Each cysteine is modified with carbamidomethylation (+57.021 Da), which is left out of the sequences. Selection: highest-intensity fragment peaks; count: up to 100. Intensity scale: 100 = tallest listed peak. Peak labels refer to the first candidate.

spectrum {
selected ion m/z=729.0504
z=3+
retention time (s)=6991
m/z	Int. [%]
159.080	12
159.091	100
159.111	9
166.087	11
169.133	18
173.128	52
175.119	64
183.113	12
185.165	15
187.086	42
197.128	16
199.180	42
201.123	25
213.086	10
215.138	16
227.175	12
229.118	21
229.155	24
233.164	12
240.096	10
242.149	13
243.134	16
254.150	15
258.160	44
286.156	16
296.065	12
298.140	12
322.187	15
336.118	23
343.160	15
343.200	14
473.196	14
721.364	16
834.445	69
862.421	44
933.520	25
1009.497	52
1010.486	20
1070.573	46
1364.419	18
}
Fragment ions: 159.09 imm(W) | 834.45 y8 | 175.12 y1 | 1070.57 y10 | 258.16 a2 | 933.52 y9 | 721.36 y7 | 286.16 b2 | 242.15 int(IGA)
ID: VWDSVSLNTLHVIGAGVFDR (good, 90%)
Monoisotopic mass: 2184.1328 Da
Precursor error: -1.5 ppm
Bond coverage: 6 of 19
Neutral mass: 2184.129 Da
Residues the ladder does not order: V1-W2, D3-L10, G14-D19

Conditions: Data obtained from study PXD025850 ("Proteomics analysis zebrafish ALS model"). Organism(s): Danio rerio. The sample: material: whole larvae; time: 6 days post fertilization. The peptides come from proteins digested with trypsin. Instrument for these spectra: Q Exactive.